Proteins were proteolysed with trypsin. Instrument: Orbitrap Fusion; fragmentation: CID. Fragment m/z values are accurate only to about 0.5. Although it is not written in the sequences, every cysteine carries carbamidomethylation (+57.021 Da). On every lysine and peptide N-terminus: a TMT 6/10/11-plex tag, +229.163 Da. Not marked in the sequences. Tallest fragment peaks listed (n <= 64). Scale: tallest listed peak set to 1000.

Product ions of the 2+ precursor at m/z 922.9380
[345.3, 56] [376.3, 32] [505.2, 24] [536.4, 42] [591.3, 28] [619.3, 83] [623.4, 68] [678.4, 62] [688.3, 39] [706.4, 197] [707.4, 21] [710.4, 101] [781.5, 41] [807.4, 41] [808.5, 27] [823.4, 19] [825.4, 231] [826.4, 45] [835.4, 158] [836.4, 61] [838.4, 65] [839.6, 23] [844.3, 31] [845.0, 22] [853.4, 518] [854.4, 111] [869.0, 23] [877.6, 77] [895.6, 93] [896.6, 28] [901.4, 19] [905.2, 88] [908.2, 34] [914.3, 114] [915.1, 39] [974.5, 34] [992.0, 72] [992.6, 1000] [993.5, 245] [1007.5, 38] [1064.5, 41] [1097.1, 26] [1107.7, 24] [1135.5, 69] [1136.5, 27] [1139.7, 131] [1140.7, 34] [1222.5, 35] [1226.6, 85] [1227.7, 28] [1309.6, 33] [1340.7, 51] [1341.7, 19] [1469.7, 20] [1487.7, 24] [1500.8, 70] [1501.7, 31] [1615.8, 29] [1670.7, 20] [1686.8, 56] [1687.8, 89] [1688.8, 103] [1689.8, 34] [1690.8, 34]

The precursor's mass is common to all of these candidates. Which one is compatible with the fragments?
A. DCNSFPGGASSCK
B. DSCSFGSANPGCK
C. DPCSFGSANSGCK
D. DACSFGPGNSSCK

DCNSFPGGASSCK, choice A.

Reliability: 99%
Fragment annotation:
992.6 → y8
853.4 → b5
993.5 → y8 M+1
825.4 → a5
706.4 → b4
835.4 → b5-H2O
1139.7 → y9
914.3 → prec-H2O(2+)
854.4 → b5 M+1
710.4 → y4
895.6 → y7
1226.6 → y10
619.3 → b3
877.6 → y7-H2O
1500.8 → y12
1135.5 → b9
623.4 → y3
838.4 → y6
678.4 → a4
345.3 → b1
1340.7 → y11
536.4 → y2
1064.5 → b8
781.5 → y5
688.3 → b4-H2O
1007.5 → b7
1222.5 → b10
1140.7 → y9 M+1
974.5 → y8-H2O
1309.6 → b11
376.3 → y1
1501.7 → y12 M+1
896.6 → y7 M+1
1227.7 → y10 M+1
591.3 → a3
1136.5 → b9 M+1
505.2 → b2
839.6 → y6 M+1
707.4 → b4 M+1
1469.7 → b12
1341.7 → y11 M+1